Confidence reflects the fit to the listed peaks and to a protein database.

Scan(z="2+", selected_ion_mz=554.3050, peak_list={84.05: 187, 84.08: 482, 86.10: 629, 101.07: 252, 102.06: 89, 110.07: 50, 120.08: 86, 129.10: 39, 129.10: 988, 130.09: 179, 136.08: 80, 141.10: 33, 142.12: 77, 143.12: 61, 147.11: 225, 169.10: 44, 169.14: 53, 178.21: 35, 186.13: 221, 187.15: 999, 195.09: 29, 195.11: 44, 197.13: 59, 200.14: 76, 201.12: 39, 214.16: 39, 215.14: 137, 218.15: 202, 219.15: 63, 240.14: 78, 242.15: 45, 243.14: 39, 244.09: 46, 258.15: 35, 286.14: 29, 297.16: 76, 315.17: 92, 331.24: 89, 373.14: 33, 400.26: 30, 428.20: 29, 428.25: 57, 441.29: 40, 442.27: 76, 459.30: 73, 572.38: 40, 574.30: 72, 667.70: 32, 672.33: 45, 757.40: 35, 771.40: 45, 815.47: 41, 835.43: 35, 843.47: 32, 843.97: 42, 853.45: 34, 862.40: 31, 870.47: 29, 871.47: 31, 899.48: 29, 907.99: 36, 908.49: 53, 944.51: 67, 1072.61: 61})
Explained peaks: none
ID: no confident match
Neutral mass: 1106.595 Da

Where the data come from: Sample from Borreliella burgdorferi. Sample details: run type: fraction series; strain: B31-5A4; extract: total proteome, high pH reversed-phase fractionation; fraction: fraction 11.